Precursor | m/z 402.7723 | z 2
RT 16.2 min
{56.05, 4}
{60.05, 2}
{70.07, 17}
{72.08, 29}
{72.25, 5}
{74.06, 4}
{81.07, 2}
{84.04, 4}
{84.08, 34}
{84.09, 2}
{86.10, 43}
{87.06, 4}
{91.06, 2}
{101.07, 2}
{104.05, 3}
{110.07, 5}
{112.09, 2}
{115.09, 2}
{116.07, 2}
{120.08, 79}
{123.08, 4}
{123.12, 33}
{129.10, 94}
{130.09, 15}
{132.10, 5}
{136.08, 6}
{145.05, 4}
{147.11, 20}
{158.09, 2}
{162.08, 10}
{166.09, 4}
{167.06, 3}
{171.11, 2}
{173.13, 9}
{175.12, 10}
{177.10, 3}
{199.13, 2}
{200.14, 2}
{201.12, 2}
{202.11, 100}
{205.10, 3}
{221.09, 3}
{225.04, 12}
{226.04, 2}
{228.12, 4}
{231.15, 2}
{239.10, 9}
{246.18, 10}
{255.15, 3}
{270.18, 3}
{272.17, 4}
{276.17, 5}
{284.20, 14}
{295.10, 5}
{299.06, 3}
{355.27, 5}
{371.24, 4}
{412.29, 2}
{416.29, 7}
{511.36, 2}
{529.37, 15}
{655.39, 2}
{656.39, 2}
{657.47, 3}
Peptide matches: {"FKLGLVK": "99%"}
Modifications: none | Chemical formula: C40H69N9O8 | Precursor mass error: +3.9 ppm | Bonds covered: 5 of 6 | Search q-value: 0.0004 | Taxon: Nitrospira moscoviensis | Observed mass: 803.530 Da | Order not shown by the fragments: G4-L5
Fragment assignments: 72.08 is immonium V; 84.08 is immonium K-NH3; 86.10 is immonium L/I; 120.08 is immonium F; 129.10 is y(1)-H2O; 130.09 is y(1)-NH3; 147.11 is y(1); 246.18 is y(2); 270.18 is int. GLV; 276.17 is b(2); 284.20 is int. LGL; 371.24 is b(3)-H2O; 412.29 is int. KLGL; 416.29 is y(4); 529.37 is y(5); 657.47 is y(6)

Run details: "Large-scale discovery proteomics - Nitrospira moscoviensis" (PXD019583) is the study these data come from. Sampled organism(s): Nitrospira moscoviensis. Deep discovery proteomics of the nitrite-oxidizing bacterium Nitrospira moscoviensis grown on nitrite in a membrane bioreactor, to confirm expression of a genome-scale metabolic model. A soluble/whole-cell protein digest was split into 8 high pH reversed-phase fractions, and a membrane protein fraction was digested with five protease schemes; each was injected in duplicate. Sample conditions: strain: M-1; genome: NZ_CP011801.1; material: cells; medium: NOB mineral salts medium with nitrite; setting: membrane bioreactor, steady state; extract: membrane protein fraction (DDM solubilised). Protein cleavage by trypsin. Data were collected on Q Exactive.